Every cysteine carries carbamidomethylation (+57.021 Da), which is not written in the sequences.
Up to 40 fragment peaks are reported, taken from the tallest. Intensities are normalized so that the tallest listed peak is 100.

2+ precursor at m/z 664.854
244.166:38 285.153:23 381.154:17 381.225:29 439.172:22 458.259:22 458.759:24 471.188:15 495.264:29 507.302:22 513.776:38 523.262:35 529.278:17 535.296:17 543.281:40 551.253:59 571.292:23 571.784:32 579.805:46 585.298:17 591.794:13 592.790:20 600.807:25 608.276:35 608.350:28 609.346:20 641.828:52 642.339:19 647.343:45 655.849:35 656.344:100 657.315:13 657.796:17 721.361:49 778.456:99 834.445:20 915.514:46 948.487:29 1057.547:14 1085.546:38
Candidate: GLNEHGIINHPK [99%]
Modifications: none
Formula: C58H93N19O17
Calculated monoisotopic mass: 1327.6997 Da
Share of listed intensity explained: 73%
Backbone bonds with an ion: 10 of 11
Source protein: Twin-arginine translocation pathway signal protein (NU08_4191, A0A444VT22)
Residues: 321-332
Observed mass: 1327.693 Da
Explained peaks:
| m/z | ion |
|---|---|
| 244.166 | y2 |
| 381.225 | y3 |
| 495.264 | y4 |
| 608.350 | y5 |
| 778.456 | y7 |
| 915.514 | y8 |
| 458.259 | y8++ |
| 579.805 | y10++ |
| 285.153 | b3 |
| 551.253 | b5 |
| 608.276 | b6 |
| 721.361 | b7 |
| 834.445 | b8 |
| 948.487 | b9 |
| 1085.546 | b10 |
| 543.281 | b10++ |
| 591.794 | b11++ |
| 513.776 | y9-H2O++ |
| 571.292 | y10-NH3++ |
| 523.262 | a5 |
| 1057.547 | a10 |
| 655.849 | p-H2O++ |
| 656.344 | p-NH3++ |
| 381.154 | internal-NEH |
| 458.759 | y8++ 13C |

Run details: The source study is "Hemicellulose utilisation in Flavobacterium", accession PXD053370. Organism of origin: Flavobacterium sp. F52. Sample details: strain: DSM2064 (UW101); material: whole cells; medium: minimal A medium with xyloglucan. The protease used was trypsin. Spectrometer: Orbitrap Fusion.